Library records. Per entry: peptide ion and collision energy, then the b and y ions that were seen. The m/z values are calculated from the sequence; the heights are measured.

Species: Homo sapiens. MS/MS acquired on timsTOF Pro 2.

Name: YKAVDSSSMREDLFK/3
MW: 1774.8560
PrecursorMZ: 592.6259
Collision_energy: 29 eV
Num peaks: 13
294.181 999 y2
363.203 204 b3
407.265 795 y3
522.292 530 y4
600.290 754 y10^2+
657.803 489 y11^2+
685.306 530 b12^2+
707.338 877 y12^2+
741.848 958 b13^2+
742.856 897 y13^2+
806.904 245 y14^2+
1199.573 204 y10
1314.599 795 y11

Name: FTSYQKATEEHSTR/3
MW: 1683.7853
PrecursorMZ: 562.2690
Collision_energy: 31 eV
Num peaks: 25
249.123 132 b2
276.167 384 y2
315.154 263 y5^2+
363.199 659 y3
379.675 823 y6^2+
430.199 252 y7^2+
465.717 384 y8^2+
499.219 110 b4
500.258 472 y4
529.765 450 y9^2+
593.275 121 b10^2+
593.794 801 y10^2+
627.277 252 b5
629.300 999 y5
675.326 724 y11^2+
718.842 230 y12^2+
755.372 121 b6
758.343 746 y6
769.366 746 y13^2+
826.409 680 b7
859.390 911 y7
927.457 230 b8
930.428 823 y8
1058.522 549 y9
1186.581 121 y10

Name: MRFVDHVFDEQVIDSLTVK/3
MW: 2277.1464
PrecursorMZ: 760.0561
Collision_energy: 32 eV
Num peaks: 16
246.181 827 y2
443.224 586 b7^2+
460.313 448 y4
516.758 465 b8^2+
547.345 396 y5
638.793 999 b10^2+
649.313 431 b5
662.372 964 y6
702.822 207 b11^2+
752.356 413 b12^2+
775.456 172 y7
786.372 396 b6
885.440 775 b7
1131.626 224 y10
1246.652 465 y11
1393.721 379 y12

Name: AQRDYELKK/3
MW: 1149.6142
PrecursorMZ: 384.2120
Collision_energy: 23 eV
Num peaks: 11
275.208 707 y2
356.204 280 b3
388.292 134 y3
471.231 707 b4
476.267 475 y7^2+
517.334 134 y4
540.296 999 y8^2+
634.294 500 b5
763.337 134 b6
795.425 597 y6
876.421 122 b7

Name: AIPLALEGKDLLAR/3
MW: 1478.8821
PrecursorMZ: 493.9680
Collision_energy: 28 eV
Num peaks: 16
282.181 315 b3
358.227 221 y6^2+
359.240 894 y3
386.737 484 y7^2+
395.265 536 b4
472.324 641 y4
507.801 137 y9^2+
543.319 294 y10^2+
587.351 252 y5
599.861 999 y11^2+
648.388 463 y12^2+
772.468 389 y7
901.510 358 y8
1014.594 694 y9
1085.631 105 y10
1198.715 116 y11

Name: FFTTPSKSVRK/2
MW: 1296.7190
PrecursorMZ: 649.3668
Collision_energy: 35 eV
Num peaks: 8
295.144 169 b2
396.192 220 b3
402.282 762 y3
617.409 169 y5
704.441 356 y6
801.494 576 y7
902.542 999 y8
1003.589 440 y9

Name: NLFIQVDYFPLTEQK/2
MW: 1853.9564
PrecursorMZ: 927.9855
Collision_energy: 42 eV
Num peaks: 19
228.134 519 b2
375.203 999 b3
404.214 236 y3
488.287 472 b4
505.262 220 y4
616.345 330 b5
618.346 79 y5
715.398 511 y6
715.414 322 b6
830.441 417 b7
862.467 212 y7
993.504 173 b8
1025.530 566 y8
1140.557 425 y9
1140.572 535 b9
1239.626 448 y10
1350.709 94 b11
1367.684 236 y11
1480.768 322 y12

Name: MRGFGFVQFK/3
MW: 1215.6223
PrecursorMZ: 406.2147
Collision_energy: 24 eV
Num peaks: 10
261.158 384 y4^2+
294.181 722 y2
345.170 169 b3
422.240 845 y3
465.248 615 y8^2+
492.239 169 b4
521.308 968 y4
549.260 999 b5
696.329 446 b6
725.398 415 y6